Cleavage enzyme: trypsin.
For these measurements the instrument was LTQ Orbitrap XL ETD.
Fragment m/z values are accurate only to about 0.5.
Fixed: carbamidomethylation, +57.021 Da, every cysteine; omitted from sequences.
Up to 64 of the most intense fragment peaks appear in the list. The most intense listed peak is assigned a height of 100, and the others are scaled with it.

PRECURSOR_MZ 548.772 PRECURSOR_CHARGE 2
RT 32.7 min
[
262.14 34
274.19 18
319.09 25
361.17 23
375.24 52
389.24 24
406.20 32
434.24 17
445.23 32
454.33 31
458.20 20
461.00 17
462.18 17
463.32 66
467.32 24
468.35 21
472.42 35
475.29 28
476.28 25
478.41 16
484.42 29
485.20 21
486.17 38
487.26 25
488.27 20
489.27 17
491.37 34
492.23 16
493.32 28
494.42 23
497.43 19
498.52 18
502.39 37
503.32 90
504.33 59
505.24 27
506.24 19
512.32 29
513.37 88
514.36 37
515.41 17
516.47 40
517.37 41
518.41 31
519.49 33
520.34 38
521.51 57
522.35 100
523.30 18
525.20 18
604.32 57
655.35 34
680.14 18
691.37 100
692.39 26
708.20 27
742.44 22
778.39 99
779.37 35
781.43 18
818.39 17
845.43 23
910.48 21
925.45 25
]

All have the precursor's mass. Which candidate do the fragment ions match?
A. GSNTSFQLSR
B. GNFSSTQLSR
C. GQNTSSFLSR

The answer is B, GNFSSTQLSR. b and y ions matched in the spectrum: 5 for A, 13 for B and 5 for C.

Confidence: near certain, 99%
Peak identities: 262.14 y2, 319.09 b3, 375.24 y3, 389.24 b4-NH3, 406.20 b4, 463.32 y8++, 475.29 b5-H2O, 493.32 b5, 503.32 y4, 520.34 y9++, 604.32 y5, 691.37 y6, 692.39 y6 13C, 778.39 y7, 779.37 y7 13C, 818.39 b8-NH3, 925.45 y8